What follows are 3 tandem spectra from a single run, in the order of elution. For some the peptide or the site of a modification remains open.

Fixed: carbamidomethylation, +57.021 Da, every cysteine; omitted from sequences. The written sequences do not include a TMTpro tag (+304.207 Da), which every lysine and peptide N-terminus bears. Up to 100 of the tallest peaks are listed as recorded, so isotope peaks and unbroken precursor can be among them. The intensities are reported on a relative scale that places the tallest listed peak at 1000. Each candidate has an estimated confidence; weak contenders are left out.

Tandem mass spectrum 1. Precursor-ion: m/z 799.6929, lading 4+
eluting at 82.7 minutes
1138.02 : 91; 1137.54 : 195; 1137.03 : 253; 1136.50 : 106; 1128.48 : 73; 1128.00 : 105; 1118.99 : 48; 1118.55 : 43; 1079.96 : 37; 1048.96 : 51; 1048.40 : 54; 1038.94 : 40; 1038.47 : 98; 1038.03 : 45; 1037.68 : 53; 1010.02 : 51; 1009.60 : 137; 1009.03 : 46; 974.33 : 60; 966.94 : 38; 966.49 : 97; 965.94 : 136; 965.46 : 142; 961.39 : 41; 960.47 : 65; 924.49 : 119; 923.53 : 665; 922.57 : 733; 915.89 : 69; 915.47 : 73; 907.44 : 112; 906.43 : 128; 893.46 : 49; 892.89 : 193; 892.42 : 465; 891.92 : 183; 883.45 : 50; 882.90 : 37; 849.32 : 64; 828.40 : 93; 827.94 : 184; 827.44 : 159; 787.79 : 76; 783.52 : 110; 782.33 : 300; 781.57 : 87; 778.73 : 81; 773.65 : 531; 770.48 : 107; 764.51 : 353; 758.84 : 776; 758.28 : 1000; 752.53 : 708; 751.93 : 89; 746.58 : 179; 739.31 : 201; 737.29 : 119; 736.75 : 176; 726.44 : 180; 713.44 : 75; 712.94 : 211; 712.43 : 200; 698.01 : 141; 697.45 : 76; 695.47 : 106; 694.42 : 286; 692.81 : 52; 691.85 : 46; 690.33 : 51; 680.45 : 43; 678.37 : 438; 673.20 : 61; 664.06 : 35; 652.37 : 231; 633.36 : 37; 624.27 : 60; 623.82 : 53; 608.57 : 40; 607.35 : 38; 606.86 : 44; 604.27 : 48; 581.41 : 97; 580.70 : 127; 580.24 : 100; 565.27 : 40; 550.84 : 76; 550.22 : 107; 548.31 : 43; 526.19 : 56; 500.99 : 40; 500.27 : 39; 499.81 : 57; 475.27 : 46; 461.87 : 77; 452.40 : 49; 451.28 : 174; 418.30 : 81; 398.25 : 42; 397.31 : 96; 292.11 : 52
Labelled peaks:
m/z 418.30: b1
m/z 451.28: y1
m/z 452.40: y1 isotope
m/z 694.42: b3
m/z 695.47: b3 isotope
m/z 712.43: y7 2+
m/z 758.28: y15 3+
m/z 827.44: y9 2+
m/z 892.42: y10 2+
m/z 922.57: b5
m/z 965.46: y11 2+
m/z 1009.03: y12 2+
m/z 1037.68: y13 2+
m/z 1137.03: y15 2+
Sequence: IYLVEPTGSFEDDPNLTDKK at M+2
Reliability: 0.95
Chemical formula: C126[13C]21H232N26[15N]6O45; Calculated monoisotopic mass: 3192.7376 Da; Share of listed intensity explained: 26%; Cleavages seen: 10 of 19; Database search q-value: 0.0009

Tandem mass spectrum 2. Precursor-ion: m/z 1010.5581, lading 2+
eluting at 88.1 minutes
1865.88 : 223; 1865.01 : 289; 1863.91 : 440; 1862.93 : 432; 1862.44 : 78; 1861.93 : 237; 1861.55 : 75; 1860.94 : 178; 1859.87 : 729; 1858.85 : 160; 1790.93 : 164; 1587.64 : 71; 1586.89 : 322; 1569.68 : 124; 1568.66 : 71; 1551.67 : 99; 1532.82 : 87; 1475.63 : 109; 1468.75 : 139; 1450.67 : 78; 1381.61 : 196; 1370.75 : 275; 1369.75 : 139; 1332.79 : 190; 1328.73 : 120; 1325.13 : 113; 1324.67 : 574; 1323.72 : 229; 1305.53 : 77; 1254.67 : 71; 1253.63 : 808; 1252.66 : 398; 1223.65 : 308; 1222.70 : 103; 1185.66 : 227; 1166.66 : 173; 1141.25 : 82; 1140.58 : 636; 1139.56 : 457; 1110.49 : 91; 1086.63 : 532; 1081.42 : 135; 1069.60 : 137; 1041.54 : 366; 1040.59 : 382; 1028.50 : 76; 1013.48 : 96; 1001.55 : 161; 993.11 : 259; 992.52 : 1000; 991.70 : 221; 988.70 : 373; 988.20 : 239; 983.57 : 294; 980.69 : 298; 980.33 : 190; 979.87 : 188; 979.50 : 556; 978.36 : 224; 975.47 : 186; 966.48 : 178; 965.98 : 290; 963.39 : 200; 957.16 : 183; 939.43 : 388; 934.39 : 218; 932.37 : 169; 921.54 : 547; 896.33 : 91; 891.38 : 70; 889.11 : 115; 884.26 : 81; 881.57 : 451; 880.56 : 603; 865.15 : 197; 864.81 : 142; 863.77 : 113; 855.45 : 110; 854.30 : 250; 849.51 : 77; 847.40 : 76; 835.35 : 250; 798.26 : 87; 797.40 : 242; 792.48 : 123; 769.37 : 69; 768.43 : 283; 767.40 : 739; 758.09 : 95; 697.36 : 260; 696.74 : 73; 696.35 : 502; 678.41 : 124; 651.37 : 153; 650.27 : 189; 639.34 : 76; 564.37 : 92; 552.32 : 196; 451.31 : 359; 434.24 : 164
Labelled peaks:
m/z 434.24: b1
m/z 451.31: y1
m/z 552.32: y2
m/z 639.34: y3
m/z 650.27: b3
m/z 678.41: y4-H2O
m/z 696.35: y4
m/z 767.40: y5
m/z 768.43: y5 isotope
m/z 797.40: b4
m/z 798.26: b4 isotope
m/z 854.30: b5
m/z 855.45: b5 isotope
m/z 880.56: y6
m/z 979.50: y7
m/z 1040.59: b6
m/z 1139.56: b7
m/z 1222.70: y9
m/z 1252.66: b8
m/z 1305.53: b9-H2O
m/z 1323.72: b9
m/z 1369.75: y10
m/z 1450.67: b11-NH3
m/z 1568.66: b12
Sequence: ESEFGWVLAGSTK at M+1
Reliability: 0.99
Chemical formula: C80[13C]14H145N17[15N]4O27; Calculated monoisotopic mass: 2018.0970 Da; Share of listed intensity explained: 27%; Cleavages seen: 11 of 12; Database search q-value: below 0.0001

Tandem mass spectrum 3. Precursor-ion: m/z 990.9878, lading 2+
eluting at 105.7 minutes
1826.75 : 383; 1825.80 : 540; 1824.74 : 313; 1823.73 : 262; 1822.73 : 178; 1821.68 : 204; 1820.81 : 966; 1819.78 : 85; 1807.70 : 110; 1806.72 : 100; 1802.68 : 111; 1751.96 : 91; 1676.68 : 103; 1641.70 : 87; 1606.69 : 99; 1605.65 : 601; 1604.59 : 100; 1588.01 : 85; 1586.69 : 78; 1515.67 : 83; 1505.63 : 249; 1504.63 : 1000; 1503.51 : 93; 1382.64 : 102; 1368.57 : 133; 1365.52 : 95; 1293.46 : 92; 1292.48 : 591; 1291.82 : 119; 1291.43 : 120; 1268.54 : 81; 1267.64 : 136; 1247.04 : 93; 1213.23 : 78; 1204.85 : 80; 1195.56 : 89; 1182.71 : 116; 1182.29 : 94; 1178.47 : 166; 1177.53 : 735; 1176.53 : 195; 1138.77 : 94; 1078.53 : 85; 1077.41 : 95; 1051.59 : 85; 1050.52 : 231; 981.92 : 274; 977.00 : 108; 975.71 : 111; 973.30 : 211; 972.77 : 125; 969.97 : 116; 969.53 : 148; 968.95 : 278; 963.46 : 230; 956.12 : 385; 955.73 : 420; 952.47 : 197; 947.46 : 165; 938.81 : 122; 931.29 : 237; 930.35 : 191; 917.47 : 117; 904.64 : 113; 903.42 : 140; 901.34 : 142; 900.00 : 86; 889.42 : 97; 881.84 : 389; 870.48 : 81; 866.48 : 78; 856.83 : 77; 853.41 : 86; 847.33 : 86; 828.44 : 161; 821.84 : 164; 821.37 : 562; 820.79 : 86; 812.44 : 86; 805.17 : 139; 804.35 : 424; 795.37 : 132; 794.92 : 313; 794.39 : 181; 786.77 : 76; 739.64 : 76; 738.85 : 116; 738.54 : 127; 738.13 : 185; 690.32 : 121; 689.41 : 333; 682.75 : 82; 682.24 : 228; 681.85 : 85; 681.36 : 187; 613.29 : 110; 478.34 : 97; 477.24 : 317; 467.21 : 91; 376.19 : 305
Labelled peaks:
m/z 376.19: b1
m/z 477.24: b2
m/z 478.34: b2 isotope
m/z 613.29: y5
m/z 689.41: b4
m/z 690.32: b4 isotope
m/z 804.35: b5
m/z 805.17: b5 isotope
m/z 903.42: b6
m/z 930.35: y7
m/z 1050.52: b7
m/z 1051.59: b7 isotope
m/z 1077.41: y8
m/z 1176.53: y9
m/z 1291.43: y10
m/z 1503.51: y12
m/z 1586.69: y13-H2O
m/z 1604.59: y13
Sequence: ATPDDVFMWFAGYR at M+1
Reliability: 0.80
Runners-up: another sequence or form [0.20]

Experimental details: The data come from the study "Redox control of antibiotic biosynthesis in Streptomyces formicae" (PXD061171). The sample analysed here came from Streptomyces formicae. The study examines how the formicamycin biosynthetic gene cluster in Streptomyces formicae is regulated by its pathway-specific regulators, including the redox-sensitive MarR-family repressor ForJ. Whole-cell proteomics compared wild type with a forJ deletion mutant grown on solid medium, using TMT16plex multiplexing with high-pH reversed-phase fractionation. The protease here was trypsin. The instrument was Orbitrap Eclipse, and the fragmentation method was CID. Fragment masses are of low resolution, good to about 0.5 m/z.